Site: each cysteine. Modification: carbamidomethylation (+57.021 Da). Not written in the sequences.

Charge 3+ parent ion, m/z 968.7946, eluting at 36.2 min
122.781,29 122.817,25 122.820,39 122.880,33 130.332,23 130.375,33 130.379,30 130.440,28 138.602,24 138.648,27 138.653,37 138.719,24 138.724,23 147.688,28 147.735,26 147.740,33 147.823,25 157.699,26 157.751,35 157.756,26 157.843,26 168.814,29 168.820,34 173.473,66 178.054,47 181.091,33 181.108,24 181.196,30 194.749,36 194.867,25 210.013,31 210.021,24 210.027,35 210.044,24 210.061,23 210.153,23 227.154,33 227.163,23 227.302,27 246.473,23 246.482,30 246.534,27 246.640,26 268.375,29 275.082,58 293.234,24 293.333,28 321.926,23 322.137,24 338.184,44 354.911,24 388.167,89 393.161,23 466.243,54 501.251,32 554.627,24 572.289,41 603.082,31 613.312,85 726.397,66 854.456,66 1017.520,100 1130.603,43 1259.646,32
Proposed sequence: NCLIALSETEEQEQELYQLFQYR
Confidence in the match: 99%
Chemical formula: C127H194N32O44S; Theoretical neutral mass: 2903.3647 Da; Matched intensity: 32%; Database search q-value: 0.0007; Protein: Putative gluconeogenesis factor (KsCSTR_28560, A0A2C9CKJ5); Species: Kuenenia stuttgartiensis; Stretches of unproven order: N1-C2, L6-Q14, Y22-R23
Annotation: 1017.520 = y7; 388.167 = b3; 613.312 = y4; 854.456 = y6; 726.397 = y5; 275.082 = b2; 466.243 = y3; 338.184 = y2; 1130.603 = y8; 572.289 = b5; 501.251 = b4; 1259.646 = y9

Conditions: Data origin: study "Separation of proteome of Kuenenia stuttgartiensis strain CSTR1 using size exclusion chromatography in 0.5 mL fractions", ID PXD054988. Taxonomy: Candidatus Kuenenia stuttgartensis. The sample: run type: fraction series; strain: CSTR1; material: cell extract; extract: size exclusion fraction F4 (0.5 mL); fraction: F4. Enzymatic digestion was performed using trypsin. Which instrument and fragmentation? Orbitrap Fusion and HCD.